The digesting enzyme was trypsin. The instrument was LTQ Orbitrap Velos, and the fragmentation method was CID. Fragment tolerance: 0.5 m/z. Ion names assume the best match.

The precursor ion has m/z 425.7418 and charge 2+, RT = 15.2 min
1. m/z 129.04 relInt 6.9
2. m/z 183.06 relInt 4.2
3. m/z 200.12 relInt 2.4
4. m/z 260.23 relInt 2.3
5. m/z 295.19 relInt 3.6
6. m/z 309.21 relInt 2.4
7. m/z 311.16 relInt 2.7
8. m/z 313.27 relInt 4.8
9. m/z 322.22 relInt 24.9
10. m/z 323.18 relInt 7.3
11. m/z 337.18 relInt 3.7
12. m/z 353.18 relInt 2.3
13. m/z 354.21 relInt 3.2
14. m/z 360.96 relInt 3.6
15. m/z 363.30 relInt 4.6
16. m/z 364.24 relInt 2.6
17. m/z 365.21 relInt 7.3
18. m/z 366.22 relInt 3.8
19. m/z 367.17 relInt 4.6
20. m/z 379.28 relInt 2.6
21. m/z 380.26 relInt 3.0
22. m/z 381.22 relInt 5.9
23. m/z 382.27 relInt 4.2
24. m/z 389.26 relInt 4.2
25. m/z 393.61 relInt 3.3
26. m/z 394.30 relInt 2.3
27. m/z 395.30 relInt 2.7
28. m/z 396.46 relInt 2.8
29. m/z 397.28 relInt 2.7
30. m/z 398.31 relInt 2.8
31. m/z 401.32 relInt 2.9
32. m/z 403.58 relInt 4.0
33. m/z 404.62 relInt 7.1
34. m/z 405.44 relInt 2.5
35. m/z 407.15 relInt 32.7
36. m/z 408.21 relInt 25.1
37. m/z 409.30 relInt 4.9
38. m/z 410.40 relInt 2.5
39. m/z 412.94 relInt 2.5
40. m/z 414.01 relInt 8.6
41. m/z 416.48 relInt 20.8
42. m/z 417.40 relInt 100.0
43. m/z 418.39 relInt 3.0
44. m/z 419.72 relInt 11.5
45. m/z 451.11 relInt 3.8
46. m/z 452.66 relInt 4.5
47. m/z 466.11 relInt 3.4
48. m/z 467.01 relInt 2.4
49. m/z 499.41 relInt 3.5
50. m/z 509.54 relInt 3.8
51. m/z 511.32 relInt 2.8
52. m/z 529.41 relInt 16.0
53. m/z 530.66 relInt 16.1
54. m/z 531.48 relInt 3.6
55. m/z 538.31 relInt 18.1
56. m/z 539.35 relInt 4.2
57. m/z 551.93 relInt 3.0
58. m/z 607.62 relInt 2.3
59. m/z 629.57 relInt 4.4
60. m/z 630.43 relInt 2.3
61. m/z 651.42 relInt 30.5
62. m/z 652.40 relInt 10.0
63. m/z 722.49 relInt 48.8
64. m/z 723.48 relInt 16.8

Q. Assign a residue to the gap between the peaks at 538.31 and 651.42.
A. The two peaks differ by 113.11; this matches leucine or isoleucine (L/I), residue mass 113.08.

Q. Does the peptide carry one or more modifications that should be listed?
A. No.

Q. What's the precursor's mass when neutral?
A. (m/z − 1.00728) × 2 = 849.469 Da.

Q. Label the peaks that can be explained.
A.
y(6): 722.49
y(5): 651.42
y(2): 322.22
y(4): 538.31
y(6) M+1: 723.48
b(5): 529.41
y(5) M+1: 652.40
b(3): 313.27
y(4) M+1: 539.35
b(3)-H2O: 295.19
b(5)-H2O: 511.32
b(2): 200.12

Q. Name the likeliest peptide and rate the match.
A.
#1 KAISEFR | 0.99